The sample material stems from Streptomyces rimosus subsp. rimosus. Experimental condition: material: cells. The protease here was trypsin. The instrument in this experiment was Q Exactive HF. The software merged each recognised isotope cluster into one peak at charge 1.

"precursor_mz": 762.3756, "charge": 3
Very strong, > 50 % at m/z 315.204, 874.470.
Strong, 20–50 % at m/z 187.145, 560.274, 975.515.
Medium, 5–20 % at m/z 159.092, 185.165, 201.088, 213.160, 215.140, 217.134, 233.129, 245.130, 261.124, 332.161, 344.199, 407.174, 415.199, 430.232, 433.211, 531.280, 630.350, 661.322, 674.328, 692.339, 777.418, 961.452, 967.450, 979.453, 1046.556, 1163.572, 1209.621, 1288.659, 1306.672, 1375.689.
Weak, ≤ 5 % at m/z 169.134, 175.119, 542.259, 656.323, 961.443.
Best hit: TLYGWAEASPYATPFVTDPAK (confident)
Modifications: none
Precursor mass error: -0.1 ppm
Bonds covered: 12 of 20
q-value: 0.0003
Protein match: Phosphoserine aminotransferase (serC2, A0ABY3Z034)
Protein positions: 283-303
Organism: Streptomyces rimosus
Fragment ions:
159.09: imm. W
187.15: a2
201.09: int AE
215.14: b2
217.13: int PF-CO
233.13: int PY-CO
245.13: int PF
261.12: int PY
315.20: y3
332.16: int PYA
344.20: int PFV
407.17: int YGW
430.23: y4
433.21: int PYAT
531.28: y5
560.27: int PFVTD
630.35: y6
674.33: b6-H2O
692.34: b6
777.42: y7
874.47: y8
961.44: b9-H2O
975.52: y9
979.45: b9
1046.56: y10
1209.62: y11
1288.66: y12-H2O
1306.67: y12
1375.69: y13-H2O